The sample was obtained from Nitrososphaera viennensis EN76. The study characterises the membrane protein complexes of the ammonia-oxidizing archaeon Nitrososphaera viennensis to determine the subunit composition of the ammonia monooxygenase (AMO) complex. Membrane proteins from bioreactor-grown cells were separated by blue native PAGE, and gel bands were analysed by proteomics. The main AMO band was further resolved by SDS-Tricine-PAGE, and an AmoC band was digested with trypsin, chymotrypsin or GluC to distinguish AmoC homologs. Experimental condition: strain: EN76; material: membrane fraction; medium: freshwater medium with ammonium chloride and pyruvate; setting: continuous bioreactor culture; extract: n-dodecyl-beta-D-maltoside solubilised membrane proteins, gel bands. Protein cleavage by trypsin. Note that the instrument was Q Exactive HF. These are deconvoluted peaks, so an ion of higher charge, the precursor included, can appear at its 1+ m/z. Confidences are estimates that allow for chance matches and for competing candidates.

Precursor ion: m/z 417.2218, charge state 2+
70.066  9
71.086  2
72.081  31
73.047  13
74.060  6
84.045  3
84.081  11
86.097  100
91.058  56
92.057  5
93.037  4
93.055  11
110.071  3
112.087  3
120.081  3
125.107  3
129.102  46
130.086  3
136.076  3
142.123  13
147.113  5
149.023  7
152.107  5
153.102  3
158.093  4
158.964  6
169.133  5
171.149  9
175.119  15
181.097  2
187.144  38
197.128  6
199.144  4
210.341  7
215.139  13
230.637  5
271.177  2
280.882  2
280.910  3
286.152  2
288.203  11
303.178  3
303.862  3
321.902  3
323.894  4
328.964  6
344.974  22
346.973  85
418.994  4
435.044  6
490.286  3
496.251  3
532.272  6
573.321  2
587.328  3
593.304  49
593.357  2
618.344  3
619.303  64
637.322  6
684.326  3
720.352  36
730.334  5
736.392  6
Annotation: y1 +R = 175.119, y2 +L = 288.203, y4 +DE = 532.272, y5 +S = 619.303, y6 +T = 720.352, b2 +LT = 215.139, y1-NH3 = 158.093, y2-NH3 = 271.177, b2-H2O = 197.128, a2 = 187.144, imm T = 74.060, imm E-H2O = 84.045, imm L/I = 86.097, imm R-NH3 = 112.087
What it could be:
  LTSDELR | 0.98
Formula: C34H60N10O14
Precursor error: +0.0 ppm
Cleavages seen: 5 of 6
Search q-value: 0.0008
Neutral mass: 832.429 Da
Order not fixed by the main ion series: D4-E5